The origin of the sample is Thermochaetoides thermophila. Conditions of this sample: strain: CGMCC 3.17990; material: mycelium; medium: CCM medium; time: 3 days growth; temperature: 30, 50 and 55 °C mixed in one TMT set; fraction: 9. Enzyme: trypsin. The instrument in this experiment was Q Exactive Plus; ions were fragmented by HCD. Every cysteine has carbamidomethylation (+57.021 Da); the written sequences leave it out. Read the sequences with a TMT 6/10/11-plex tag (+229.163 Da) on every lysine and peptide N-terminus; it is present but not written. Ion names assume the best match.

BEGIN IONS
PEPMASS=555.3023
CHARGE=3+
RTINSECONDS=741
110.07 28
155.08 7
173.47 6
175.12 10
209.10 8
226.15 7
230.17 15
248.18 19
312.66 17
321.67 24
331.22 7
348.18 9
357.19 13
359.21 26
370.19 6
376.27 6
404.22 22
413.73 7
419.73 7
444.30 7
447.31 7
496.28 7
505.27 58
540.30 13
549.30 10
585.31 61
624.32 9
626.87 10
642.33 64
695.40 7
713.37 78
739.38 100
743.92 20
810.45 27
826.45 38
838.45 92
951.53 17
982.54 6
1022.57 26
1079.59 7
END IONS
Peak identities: y1 +R (175.12); y4 +AAS (404.22); y5 +T (505.27); y6 +H (642.33); y6^2 (321.67); y7 +A (713.37); y7^2 (357.19); y8 +I (826.45); y8^2 (413.73); y10 +GV (982.54); y11 +P (1079.59); y11^2 (540.30); b1 +E (359.21); b3 +PE (585.31); b5 +PG (739.38); b6 +V (838.45); b7 +I (951.53); b8 +A (1022.57); y6-H2O (624.32); y6-H2O^2 (312.66); y7-H2O^2 (348.18); a1 (331.22); a6 (810.45); p-H2O^3 (549.30); int. PG (155.08); int. AH (209.10); imm H (110.07); whole tag (230.17)
Candidate: EPEPGVIAHTAASR
Reliability: very strong, 99%
Chemical formula: C69[13C]4H119N20[15N]O23
Calculated mass: 1662.8892 Da
Explained intensity: 88%
Bonds covered: 10 of 13
Protein: O-methyltransferase C-terminal domain-containing protein (CTHT_0014040, G0S1L6)
Location: 217-230
Organism: Chaetomium thermophilum
Observed mass: 1662.885 Da
Order taken from the database: P2-E3, A11-S13